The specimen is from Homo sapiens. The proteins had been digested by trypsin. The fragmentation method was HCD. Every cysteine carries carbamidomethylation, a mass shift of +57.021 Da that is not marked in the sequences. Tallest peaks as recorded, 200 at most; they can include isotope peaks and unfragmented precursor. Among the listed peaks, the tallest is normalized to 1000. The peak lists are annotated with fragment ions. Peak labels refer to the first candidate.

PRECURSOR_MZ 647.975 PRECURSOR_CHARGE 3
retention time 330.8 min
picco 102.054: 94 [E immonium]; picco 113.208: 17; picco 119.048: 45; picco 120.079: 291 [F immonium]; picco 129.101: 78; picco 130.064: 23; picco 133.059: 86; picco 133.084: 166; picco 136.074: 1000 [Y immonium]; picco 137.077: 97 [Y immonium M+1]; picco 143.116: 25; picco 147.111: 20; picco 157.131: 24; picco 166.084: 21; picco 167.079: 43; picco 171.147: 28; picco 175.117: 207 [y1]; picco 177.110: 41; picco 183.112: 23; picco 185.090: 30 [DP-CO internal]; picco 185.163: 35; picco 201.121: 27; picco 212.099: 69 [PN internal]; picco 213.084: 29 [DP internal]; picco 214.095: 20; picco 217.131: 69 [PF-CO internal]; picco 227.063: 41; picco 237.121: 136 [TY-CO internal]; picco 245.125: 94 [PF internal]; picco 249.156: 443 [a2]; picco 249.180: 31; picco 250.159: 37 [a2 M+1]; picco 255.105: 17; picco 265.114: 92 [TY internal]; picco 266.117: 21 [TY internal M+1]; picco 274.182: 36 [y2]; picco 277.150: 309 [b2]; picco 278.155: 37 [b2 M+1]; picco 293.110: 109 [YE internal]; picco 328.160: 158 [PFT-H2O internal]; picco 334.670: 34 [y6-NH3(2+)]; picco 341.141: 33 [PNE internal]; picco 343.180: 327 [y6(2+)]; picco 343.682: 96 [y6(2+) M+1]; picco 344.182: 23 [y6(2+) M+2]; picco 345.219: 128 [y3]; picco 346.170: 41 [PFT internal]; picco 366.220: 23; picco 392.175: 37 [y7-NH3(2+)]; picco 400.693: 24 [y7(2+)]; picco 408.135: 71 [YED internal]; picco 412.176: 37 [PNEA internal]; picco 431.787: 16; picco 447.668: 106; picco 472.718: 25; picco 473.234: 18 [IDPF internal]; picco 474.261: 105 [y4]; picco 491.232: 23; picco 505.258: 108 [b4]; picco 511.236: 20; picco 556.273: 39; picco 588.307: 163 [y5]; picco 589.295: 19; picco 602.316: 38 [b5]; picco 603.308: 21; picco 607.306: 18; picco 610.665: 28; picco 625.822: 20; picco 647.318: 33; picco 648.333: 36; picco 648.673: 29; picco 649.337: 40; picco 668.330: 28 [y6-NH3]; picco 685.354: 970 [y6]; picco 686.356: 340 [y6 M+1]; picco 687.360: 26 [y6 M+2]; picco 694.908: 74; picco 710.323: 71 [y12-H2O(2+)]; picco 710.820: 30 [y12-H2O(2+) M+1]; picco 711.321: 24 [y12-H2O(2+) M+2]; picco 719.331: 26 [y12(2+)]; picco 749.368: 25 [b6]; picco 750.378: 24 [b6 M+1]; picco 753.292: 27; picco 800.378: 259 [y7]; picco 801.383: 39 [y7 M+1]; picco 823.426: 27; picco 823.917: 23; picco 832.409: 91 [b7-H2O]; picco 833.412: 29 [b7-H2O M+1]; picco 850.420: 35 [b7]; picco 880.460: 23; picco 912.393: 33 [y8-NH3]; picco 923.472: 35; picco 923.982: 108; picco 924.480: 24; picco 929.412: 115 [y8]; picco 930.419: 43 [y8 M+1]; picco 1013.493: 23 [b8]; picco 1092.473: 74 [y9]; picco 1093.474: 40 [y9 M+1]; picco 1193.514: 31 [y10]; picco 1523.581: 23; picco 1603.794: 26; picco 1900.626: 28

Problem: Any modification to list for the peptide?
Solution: None to report.

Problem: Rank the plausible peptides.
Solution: IYIDPFTYEDPNEAVR (very strong, 99%)

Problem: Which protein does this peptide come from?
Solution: Ephrin type-B receptor 1 (EPHB1, P54762), residues 593 to 608 (not unique: other genes encoding it, 1).

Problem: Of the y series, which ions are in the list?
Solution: y1, y2, y3, y4, y5, y6, y7, y8, y9, y10 and y12.